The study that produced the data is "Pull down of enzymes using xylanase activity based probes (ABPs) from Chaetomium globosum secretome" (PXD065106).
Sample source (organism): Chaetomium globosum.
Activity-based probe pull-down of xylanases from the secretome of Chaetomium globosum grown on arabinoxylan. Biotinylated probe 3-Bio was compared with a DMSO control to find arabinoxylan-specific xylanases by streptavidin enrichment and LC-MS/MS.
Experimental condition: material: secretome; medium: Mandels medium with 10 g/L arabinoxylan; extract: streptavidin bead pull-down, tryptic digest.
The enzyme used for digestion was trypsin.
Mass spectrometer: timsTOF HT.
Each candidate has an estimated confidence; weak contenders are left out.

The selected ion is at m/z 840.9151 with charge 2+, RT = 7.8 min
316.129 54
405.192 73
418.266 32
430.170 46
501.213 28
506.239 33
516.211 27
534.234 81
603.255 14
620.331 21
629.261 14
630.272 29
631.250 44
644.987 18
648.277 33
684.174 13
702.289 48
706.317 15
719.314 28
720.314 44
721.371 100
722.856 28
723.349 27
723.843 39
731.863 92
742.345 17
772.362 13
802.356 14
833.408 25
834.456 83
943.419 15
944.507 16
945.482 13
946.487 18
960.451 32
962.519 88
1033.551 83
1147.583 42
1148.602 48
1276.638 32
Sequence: FAWENAQLTDSTVAK
Reliability: very strong
Calculated monoisotopic mass: 1679.8155 Da; Cleavages seen: 9 of 14; From protein: FAD-binding PCMH-type domain-containing protein (CHGG_04939, Q2GZV7); Residues: 34-48; Residues the ladder does not order: F1-A2, D10-S11, T12-K15
Fragment matches:
  316.129 internal WE
  405.192 b3
  418.266 y4
  430.170 internal WEN
  501.213 internal AWEN
  506.239 a4
  534.234 b4
  620.331 y6
  630.272 b5-H2O
  631.250 b5-NH3
  648.277 b5
  702.289 b6-NH3
  719.314 b6
  721.371 y7
  722.856 y13-H2O(2+)
  723.349 y13-NH3(2+)
  731.863 y13(2+)
  834.456 y8
  944.507 y9-H2O
  945.482 y9-NH3
  960.451 b8
  962.519 y9
  1033.551 y10
  1276.638 y12